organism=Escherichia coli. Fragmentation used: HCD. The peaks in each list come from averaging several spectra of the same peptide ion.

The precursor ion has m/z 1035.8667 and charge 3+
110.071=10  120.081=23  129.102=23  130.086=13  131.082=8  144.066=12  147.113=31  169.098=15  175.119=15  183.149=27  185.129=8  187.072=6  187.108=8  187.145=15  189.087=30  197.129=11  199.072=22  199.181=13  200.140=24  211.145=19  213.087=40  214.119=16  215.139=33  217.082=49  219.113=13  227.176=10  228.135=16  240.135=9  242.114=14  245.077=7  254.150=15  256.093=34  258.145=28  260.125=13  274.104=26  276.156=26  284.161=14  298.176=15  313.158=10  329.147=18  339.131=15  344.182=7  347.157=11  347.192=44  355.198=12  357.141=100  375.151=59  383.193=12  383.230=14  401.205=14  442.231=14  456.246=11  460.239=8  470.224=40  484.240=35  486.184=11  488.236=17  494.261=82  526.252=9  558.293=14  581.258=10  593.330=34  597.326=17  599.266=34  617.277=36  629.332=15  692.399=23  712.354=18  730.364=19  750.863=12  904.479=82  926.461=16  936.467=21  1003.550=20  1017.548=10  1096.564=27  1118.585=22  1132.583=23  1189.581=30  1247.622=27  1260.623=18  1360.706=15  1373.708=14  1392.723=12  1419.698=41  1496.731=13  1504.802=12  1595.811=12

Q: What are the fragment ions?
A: 147.113 is y1 +K, 276.156 is y2 +E, 347.192 is y3 +A, 494.261 is y4 +F, 593.330 is y5 +V, 692.399 is y6 +V, 904.479 is y8 +PD, 1003.550 is y9 +V, 1247.622 is y11 +ED, 1360.706 is y12 +I, 1096.564 is y20++, 217.082 is b2 +DT, 274.104 is b3 +G, 375.151 is b4 +T, 488.236 is b5 +I, 617.277 is b6 +E, 730.364 is b7 +I, 1419.698 is b14, 129.102 is y1-H2O, 130.086 is y1-NH3, 258.145 is y2-H2O, 199.072 is b2-H2O, 256.093 is b3-H2O, 357.141 is b4-H2O, 470.224 is b5-H2O, 599.266 is b6-H2O, 712.354 is b7-H2O, 189.087 is a2, 347.157 is a4, 460.239 is a5, 169.098 is internal-AP, 183.149 is internal-PL-CO, 185.129 is internal-IA, 187.145 is internal-TI-CO, 197.129 is internal-VP, 199.181 is internal-II-CO, 200.140 is internal-NI-CO, 211.145 is internal-PL, 213.087 is internal-PD, 214.119 is internal-VN, 215.139 is internal-TI, 219.113 is internal-FA, 227.176 is internal-II, 228.135 is internal-NI, 242.114 is internal-TGT-H2O, 245.077 is internal-ED, 260.125 is internal-TGT, 298.176 is internal-PLS, 344.182 is internal-TIE, 355.198 is internal-PLSG, 401.205 is internal-GTIE, 456.246 is internal-VNIE, 558.293 is internal-PDVVF, 629.332 is internal-PDVVFA, 120.081 is Imm-F

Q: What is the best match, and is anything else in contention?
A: DTGTIEIIAPLSGEIVNIEDVPDVVFAEK and a sodium ion in place of a proton (+21.982 Da), position not fixed by the fragments 0.99